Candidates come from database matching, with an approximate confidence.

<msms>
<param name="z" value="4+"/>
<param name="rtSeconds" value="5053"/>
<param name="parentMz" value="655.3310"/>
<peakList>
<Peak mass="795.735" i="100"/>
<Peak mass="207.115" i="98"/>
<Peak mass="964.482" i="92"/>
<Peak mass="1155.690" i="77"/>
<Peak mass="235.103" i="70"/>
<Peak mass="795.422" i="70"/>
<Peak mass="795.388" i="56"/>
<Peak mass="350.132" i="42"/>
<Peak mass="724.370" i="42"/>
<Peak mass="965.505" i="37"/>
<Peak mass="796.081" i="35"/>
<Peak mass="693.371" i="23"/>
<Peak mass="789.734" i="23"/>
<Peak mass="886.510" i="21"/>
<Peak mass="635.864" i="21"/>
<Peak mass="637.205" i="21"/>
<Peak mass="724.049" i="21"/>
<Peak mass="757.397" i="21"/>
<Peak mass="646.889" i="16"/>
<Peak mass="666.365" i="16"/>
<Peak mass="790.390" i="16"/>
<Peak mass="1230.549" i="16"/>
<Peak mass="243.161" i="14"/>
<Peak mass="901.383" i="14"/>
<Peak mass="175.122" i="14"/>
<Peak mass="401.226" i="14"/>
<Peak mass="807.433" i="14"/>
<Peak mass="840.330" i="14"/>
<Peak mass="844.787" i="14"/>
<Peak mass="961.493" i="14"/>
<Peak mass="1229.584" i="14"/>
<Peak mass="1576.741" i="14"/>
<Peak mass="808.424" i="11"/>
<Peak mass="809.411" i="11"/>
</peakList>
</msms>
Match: SFDVNKPGC[Carbamidomethyl]EVDDLRGGVAGGSILR
Estimated confidence: 90%
Theoretical neutral mass: 2617.2918 Da
Mass error: +1.2 ppm
Cleavages seen: 9 of 24
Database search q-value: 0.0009
Stretches of unproven order: S1-D3, N5-K6, P7-C9, E10-V11, L14-R15, G16-L24
Peak labels: 175.122 = y1 | 886.510 = y10 | 1155.690 = y12 | 635.864 = y13++ | 693.371 = y14++ | 807.433 = y16++ | 964.482 = y19++ | 724.049 = y21+++ | 350.132 = b3 | 207.115 = a2

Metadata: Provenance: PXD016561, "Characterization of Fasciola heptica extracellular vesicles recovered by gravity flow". This one is from Fasciola hepatica. Recorded for this sample: material: extracellular vesicles from excretory-secretory products; time: adult stage, 5 h culture; extract: gravity flow dialysis isolation. The peptides come from proteins digested with trypsin.